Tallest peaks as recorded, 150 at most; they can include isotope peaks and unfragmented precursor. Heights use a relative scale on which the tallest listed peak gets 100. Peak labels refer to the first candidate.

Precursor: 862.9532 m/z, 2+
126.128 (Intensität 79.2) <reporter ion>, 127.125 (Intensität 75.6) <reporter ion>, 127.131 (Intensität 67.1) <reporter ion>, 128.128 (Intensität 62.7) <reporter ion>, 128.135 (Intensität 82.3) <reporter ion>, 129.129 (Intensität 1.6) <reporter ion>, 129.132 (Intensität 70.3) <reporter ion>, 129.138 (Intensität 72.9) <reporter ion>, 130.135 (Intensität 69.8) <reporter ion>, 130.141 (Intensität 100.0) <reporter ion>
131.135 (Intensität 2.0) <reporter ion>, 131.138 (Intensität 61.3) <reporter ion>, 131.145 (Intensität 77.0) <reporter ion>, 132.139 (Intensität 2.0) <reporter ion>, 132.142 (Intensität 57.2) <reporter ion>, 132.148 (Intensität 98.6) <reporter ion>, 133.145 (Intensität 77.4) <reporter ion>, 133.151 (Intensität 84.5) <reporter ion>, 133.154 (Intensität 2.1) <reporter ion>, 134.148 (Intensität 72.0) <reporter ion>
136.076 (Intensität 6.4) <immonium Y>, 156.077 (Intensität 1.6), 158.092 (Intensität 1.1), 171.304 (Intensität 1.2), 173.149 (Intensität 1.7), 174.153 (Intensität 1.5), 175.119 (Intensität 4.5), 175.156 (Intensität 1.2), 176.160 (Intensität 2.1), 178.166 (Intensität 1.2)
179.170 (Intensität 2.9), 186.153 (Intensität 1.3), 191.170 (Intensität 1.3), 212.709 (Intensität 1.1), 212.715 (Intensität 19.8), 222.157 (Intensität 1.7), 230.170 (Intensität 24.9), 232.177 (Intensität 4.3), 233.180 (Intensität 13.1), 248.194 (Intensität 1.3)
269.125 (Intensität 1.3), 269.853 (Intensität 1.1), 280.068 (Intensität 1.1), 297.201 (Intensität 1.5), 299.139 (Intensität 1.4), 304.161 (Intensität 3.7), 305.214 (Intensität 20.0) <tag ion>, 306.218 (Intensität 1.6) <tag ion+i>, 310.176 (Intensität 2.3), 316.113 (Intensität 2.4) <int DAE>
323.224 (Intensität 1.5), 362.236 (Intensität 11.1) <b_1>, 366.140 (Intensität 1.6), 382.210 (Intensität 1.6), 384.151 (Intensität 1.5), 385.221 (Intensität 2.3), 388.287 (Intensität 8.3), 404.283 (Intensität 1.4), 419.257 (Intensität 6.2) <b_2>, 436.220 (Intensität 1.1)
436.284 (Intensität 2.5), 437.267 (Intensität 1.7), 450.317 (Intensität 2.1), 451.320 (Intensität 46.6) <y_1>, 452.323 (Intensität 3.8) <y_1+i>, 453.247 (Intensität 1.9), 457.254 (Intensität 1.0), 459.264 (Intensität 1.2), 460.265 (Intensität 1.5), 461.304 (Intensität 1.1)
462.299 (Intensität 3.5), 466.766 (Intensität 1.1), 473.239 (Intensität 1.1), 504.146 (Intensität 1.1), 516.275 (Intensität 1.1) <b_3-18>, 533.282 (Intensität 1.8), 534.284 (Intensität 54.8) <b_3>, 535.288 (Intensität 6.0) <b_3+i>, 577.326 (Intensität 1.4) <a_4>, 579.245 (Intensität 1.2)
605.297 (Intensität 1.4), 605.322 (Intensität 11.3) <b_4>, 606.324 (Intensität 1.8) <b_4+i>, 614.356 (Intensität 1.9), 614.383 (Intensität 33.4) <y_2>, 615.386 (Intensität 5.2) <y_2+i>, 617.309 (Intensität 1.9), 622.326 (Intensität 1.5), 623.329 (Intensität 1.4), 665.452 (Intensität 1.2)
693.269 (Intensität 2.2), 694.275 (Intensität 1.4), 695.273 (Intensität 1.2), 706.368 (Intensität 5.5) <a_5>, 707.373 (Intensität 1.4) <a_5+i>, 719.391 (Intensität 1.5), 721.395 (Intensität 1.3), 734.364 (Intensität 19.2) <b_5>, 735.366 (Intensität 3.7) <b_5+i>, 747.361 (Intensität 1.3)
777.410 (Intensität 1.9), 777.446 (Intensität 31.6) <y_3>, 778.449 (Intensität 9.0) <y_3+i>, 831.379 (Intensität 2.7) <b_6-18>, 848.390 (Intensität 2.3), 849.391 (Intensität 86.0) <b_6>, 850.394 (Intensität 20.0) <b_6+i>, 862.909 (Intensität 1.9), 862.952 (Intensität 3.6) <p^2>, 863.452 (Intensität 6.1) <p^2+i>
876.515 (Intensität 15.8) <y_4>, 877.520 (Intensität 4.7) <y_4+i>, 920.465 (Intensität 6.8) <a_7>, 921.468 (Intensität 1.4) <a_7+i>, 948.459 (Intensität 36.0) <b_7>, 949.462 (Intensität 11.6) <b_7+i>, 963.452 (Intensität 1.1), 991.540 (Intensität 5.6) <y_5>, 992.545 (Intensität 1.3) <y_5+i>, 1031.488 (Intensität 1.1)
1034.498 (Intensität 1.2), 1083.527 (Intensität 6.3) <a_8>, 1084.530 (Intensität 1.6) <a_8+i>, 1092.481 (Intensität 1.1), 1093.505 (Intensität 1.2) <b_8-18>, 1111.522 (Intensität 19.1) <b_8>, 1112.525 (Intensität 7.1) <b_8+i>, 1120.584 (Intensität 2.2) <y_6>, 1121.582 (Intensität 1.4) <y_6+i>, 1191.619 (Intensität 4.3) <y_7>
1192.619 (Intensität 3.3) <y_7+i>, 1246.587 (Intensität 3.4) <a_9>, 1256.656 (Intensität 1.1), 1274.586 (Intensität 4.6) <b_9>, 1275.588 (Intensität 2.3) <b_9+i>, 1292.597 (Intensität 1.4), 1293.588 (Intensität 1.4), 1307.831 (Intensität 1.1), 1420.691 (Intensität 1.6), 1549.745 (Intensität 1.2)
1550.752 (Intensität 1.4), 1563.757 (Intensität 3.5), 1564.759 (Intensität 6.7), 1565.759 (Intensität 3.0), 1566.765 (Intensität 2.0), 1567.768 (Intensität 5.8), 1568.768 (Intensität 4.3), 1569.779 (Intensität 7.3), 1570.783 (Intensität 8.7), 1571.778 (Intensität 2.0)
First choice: (tmtpro)-GGDAEDVYYK(tmtpro) [very strong]
PTMs: a TMTpro tag on the N-terminus and a TMTpro tag on K10; Theoretical neutral mass: 1723.8914 Da; Error: +0.3 ppm; Matched intensity: 89%; Bonds covered: 9 of 9; Measured neutral mass: 1723.892 Da; Order not shown by the fragments: none

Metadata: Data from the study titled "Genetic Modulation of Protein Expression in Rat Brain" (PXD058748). Organism(s): Rattus norvegicus. Digestion of the proteins employed trypsin. The peptide ions were fragmented by HCD; the mass spectrometer was Orbitrap Fusion.